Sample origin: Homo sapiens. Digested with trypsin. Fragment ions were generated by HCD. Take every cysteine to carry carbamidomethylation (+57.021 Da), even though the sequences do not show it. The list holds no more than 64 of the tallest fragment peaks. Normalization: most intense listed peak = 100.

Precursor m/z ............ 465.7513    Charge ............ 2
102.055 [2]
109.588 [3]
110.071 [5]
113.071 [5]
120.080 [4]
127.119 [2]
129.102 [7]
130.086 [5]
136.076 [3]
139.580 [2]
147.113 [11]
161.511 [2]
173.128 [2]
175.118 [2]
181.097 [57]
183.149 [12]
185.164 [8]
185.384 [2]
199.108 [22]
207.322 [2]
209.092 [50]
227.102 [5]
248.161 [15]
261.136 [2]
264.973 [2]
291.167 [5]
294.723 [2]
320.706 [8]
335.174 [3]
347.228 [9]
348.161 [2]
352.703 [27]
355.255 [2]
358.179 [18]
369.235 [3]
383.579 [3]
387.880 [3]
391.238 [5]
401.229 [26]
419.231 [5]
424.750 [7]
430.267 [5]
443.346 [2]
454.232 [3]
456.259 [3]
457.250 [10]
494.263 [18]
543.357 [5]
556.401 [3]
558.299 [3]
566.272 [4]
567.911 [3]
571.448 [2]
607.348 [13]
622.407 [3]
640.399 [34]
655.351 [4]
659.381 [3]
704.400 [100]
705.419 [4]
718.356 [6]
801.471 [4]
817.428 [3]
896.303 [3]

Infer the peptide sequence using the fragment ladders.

A precursor at m/z 465.7513 with charge 2+ means a neutral mass of 929.488 Da.

Beginning at water plus a proton (19.018), read the y ions from the C-terminus:
y1 147.113: +128.095 = K
y2 248.161: +101.048 = T
y3 347.228: +99.067 = V
y4 494.263: +147.035 = M(+15.99)
y5 607.348: +113.085 = L/I
y6 704.400: +97.052 = P
Between the last y ion and the whole peptide (MH+): 226.10 = a gap consistent with E + P

That gives (226.10 Da)PLM(ox)VTK; these steps do not settle the rest. Leu and Ile weigh the same, so both are written L.

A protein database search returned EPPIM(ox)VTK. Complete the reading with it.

EP accounts for the 226.10 gap (calc. 226.095).
The peptide's calculated mass is 929.489 Da.

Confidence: 0.99
Ion assignments: y(1) at 147.113, y(2) at 248.161, y(3) at 347.228, y(4) at 494.263, y(5) at 607.348, y(6) at 704.400, y(6)++ at 352.703, y(7)++ at 401.229, b(2) at 227.102, y(1)-H2O at 129.102, y(1)-NH3 at 130.086, y(4)-CH4SO at 430.267, y(6)-CH4SO at 640.399, y(6)-CH4SO++ at 320.706, b(2)-H2O at 209.092, b(4)-H2O at 419.231, a(1) at 102.055, a(2) at 199.108, internal M(ox)VT at 348.161, internal PIM(ox) at 358.179, internal PIM(ox)V at 457.250, internal PIM(ox)VT at 558.299, internal PPIM(ox)VT at 655.351